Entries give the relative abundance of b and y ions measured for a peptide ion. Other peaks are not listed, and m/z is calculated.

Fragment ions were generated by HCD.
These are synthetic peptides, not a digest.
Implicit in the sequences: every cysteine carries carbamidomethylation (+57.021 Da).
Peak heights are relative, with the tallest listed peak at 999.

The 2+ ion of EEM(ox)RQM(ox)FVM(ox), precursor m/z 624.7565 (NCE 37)
166.05 999 y1
259.09 23 b2
265.12 283 y2
345.65 49 b5^2+
412.19 19 y3
419.17 65 b6^2+
562.23 65 b4
690.29 83 b5
837.32 127 b6
843.39 10 y6
984.39 89 b7
990.42 9 y7
1083.46 22 b8

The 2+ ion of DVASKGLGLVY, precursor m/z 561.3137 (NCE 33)
182.08 999 y1
215.10 434 b2
281.15 373 y2
286.14 109 b3
373.17 49 b4
421.24 15 b9^2+
501.27 32 b5
558.29 49 b6
621.36 18 y6
671.37 106 b7
728.39 274 b8
749.46 78 y7
836.49 150 y8
841.48 493 b9
907.52 480 y9
940.55 137 b10

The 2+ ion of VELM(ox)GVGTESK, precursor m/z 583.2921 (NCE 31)
147.11 153 y1
229.12 980 b2
234.14 208 y2
342.20 247 b3
363.19 48 y3
412.69 92 y8^2+
464.24 71 y4
469.24 523 y9^2+
489.24 121 b4
521.26 602 y5
533.76 103 y10^2+
546.26 69 b5
620.33 112 y6
677.35 999 y7
824.38 548 y8
937.47 539 y9
1066.51 150 y10

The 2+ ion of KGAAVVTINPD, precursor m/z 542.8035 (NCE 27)
134.04 1 y1
186.12 1 b2
231.10 999 y2
257.16 2 b3
314.19 8 b7^2+
328.20 10 b4
345.14 83 y3
370.74 4 b8^2+
427.27 50 b5
427.76 8 b9^2+
458.22 3 y4
476.28 4 b10^2+
526.33 75 b6
559.27 8 y5
627.38 75 b7
658.34 4 y6
740.47 127 b8
854.51 378 b9

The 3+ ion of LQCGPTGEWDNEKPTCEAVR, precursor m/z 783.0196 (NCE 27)
175.12 53 y1
242.15 756 b2
274.19 7 y2
345.22 34 y3
402.18 214 b3
416.70 38 y7^2+
459.20 38 b4
474.27 14 y4
480.75 36 y8^2+
545.27 8 y9^2+
634.30 18 y5
657.30 14 b6
659.81 42 y11^2+
735.35 13 y6
752.85 123 y12^2+
817.37 44 y13^2+
832.40 375 y7
843.37 14 b8
845.88 165 y14^2+
896.40 55 y15^2+
944.93 319 y16^2+
960.49 51 y8
973.44 579 y17^2+
1029.45 9 b9
1053.45 999 y18^2+
1089.54 15 y9
1117.48 12 y19^2+
1203.58 46 y10
1318.61 23 y11
1504.68 21 y12

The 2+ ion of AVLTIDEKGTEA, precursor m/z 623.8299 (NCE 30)
171.11 981 b2
219.10 54 y2
284.20 330 b3
385.24 232 b4
431.71 79 y8^2+
505.26 235 y5
538.78 121 y10^2+
579.31 439 b11^2+
634.30 277 y6
749.33 699 y7
862.42 745 y8
963.46 999 y9
1076.55 470 y10

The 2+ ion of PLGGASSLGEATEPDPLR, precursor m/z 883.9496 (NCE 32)
175.12 239 y1
211.14 389 b2
268.17 223 b3
325.19 162 b4
385.26 999 y3
396.22 147 b5
483.26 72 b6
570.29 45 b7
597.34 281 y5
726.38 82 y6
827.43 64 y7
898.46 123 y8
1084.53 176 y10

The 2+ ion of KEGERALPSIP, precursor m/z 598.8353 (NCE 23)
116.07 246 y1
229.15 20 y2
258.14 6 b2
392.72 9 b7^2+
413.24 52 y4
441.25 9 b8^2+
484.76 74 b9^2+
541.30 999 b10^2+
784.43 65 b7
939.53 16 y9
968.52 22 b9
1068.57 26 y10
1081.60 184 b10

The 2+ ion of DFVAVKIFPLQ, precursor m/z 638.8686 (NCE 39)
147.08 635 y1
260.16 142 y2
263.10 999 b2
357.21 481 y3
362.17 417 b3
433.21 428 b4
504.28 338 y4
532.28 215 b5
660.37 30 b6
745.46 85 y6
773.46 257 b7
844.53 61 y7
915.57 69 y8
920.52 177 b8
1014.63 35 y9
1017.58 18 b9

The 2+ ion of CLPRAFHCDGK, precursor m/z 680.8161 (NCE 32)
147.11 595 y1
204.13 807 y2
274.12 335 b2
441.72 301 b7^2+
479.19 971 y4
527.28 225 b4
544.26 552 y9^2+
579.25 737 b9^2+
607.76 387 b10^2+
745.38 402 b6
882.44 999 b7
1087.51 964 y9
1157.50 745 b9

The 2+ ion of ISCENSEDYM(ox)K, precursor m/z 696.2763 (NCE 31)
147.11 599 y1
201.12 604 b2
294.15 430 y2
572.24 443 y4
596.22 327 y9^2+
639.73 379 y10^2+
788.31 632 y6
902.36 999 y7
1031.40 801 y8
1191.43 391 y9
1278.46 485 y10